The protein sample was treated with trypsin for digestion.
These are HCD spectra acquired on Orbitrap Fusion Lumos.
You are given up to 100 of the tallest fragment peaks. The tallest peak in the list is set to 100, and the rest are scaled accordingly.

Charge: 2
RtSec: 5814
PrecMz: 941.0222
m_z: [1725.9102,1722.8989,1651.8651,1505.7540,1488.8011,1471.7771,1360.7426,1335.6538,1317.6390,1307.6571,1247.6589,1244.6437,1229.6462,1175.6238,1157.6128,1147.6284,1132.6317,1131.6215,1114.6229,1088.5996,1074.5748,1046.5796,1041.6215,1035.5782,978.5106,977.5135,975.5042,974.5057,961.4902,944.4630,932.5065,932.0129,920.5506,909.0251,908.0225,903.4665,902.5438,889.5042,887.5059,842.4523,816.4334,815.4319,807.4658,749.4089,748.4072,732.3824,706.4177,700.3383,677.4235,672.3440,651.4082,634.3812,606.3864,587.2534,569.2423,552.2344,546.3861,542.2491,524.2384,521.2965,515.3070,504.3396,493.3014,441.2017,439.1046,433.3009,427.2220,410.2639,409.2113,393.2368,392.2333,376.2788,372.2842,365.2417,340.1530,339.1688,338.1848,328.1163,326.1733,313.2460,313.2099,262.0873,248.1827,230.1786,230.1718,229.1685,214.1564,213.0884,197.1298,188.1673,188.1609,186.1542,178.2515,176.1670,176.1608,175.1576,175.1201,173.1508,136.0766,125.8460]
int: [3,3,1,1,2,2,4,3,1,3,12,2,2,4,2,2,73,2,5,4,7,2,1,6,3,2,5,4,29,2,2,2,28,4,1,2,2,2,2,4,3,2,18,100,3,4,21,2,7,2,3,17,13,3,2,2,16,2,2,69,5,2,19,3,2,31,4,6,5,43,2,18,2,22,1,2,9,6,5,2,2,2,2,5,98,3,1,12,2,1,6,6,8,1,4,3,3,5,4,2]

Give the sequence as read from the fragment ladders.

From precursor m/z 941.0222 and charge 2+, the neutral mass comes to 1880.030 Da.

In the y series, reading runs from the C-terminus and begins at water plus a proton (19.018):
y1 376.2788: +357.2610 = K(+229.16)
y2 433.3009: +57.0221 = G
y3 546.3861: +113.0852 = L/I
y4 706.4177: +160.0316 = C(+57.02)
y5 807.4658: +101.0481 = T
y6 920.5506: +113.0848 = L/I
y7 1035.5782: +115.0276 = D
y8 1132.6317: +97.0535 = P
y9 1247.6589: +115.0272 = D
y10 1360.7426: +113.0837 = L/I
y11 1488.8011: +128.0585 = Q
The gap from the last y ion to the whole peptide (MH+) is 392.24, which corresponds to Y with the terminal +229.16

b ions in order from the N-terminus, measured from a proton (1.007):
b1 393.2368: +392.2295 = Y with the terminal +229.16
b2 521.2965: +128.0597 = Q
b3 634.3812: +113.0847 = L/I
b4 749.4089: +115.0277 = D
b6 961.4902: +212.0813 = a mass that would fit D + P
b7 1074.5748: +113.0846 = L/I
b8 1175.6238: +101.0490 = T
b9 1335.6538: +160.0300 = C(+57.02)
b11 1505.7540: +170.1002 = a mass that would fit A + V, or G + L/I
Interval from the last b ion to the full peptide (MH+ less H2O): 357.27 = K(+229.16)

(+229.16)-YQIDPDLTC(+57.02)LGK(+229.16) is the matched peptide, and its calculated mass is 1880.012 Da. Telling L from I takes more than these masses.

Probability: 99%
Annotated peaks: 376.2788 [y1], 433.3009 [y2], 546.3861 [y3], 706.4177 [y4], 807.4658 [y5], 920.5506 [y6], 1035.5782 [y7], 1132.6317 [y8], 1247.6589 [y9], 1360.7426 [y10], 1488.8011 [y11], 393.2368 [b1], 521.2965 [b2], 634.3812 [b3], 749.4089 [b4], 961.4902 [b6], 1074.5748 [b7], 1175.6238 [b8], 1335.6538 [b9], 1505.7540 [b11], 902.5438 [y6-H2O], 1114.6229 [y8-H2O], 1229.6462 [y9-H2O], 1471.7771 [y11-NH3], 732.3824 [b4-NH3], 944.4630 [b6-NH3], 1157.6128 [b8-H2O], 1317.6390 [b9-H2O], 365.2417 [a1], 493.3014 [a2], 606.3864 [a3], 1046.5796 [a7], 1147.6284 [a8], 1307.6571 [a9], 932.0129 [precursor-H2O 2+], 932.5065 [precursor-NH3 2+], 213.0884 [int(DP)], 262.0873 [int(TC(+57.02))], 326.1733 [int(IDP)], 328.1163 [int(DPD)], 427.2220 [int(PDLT)], 441.2017 [int(IDPD)], 587.2534 [int(PDLTC(+57.02))], 700.3383 [int(PDLTC(+57.02)L)], 136.0766 [imm Y], 230.1718 [whole tag]